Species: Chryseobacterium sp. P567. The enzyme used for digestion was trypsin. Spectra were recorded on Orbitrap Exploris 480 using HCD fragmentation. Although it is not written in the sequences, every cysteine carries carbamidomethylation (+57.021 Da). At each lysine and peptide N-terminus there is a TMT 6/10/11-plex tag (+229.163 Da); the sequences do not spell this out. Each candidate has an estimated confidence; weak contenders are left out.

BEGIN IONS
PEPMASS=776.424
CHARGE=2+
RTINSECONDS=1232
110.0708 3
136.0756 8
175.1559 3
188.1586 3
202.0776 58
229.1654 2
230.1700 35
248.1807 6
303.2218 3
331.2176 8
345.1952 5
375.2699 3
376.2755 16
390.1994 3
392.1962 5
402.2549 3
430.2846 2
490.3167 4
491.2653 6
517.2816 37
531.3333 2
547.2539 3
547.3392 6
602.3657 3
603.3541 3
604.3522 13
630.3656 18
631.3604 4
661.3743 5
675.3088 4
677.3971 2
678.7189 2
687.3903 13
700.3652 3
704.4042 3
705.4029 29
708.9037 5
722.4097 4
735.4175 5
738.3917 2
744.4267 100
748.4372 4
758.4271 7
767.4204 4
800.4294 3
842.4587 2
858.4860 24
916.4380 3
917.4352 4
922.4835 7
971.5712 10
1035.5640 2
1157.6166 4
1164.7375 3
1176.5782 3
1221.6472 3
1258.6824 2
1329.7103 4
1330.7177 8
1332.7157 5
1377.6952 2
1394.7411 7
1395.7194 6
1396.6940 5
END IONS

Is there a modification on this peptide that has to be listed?
Yes, this peptide has oxidation on M8.

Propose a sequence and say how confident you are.
TADIPSTM[Oxidation]NK - secure, 99%

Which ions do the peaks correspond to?
* 230.1700 = tag ion
* 303.2218 = a_1
* 331.2176 = b_1
* 376.2755 = y_1
* 402.2549 = b_2
* 490.3167 = y_2
* 517.2816 = b_3
* 630.3656 = b_4
* 738.3917 = y_4
* 744.4267 = precursor-CH4SO++
* 767.4204 = precursor-H2O++
* 858.4860 = y_6-CH4SO
* 922.4835 = y_6
* 971.5712 = y_7-CH4SO
* 1035.5640 = y_7
* 1176.5782 = b_9
* 1221.6472 = y_9

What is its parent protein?
TetR/AcrR family transcriptional regulator (EU348_06040, A0A411DK80, Chryseobacterium indologenes), residues 175 to 184.

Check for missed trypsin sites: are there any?
Missed cleavages: none.

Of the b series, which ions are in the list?
b1, b2, b3, b4 and b9.

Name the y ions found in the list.
y1, y2, y4, y6, y7 and y9.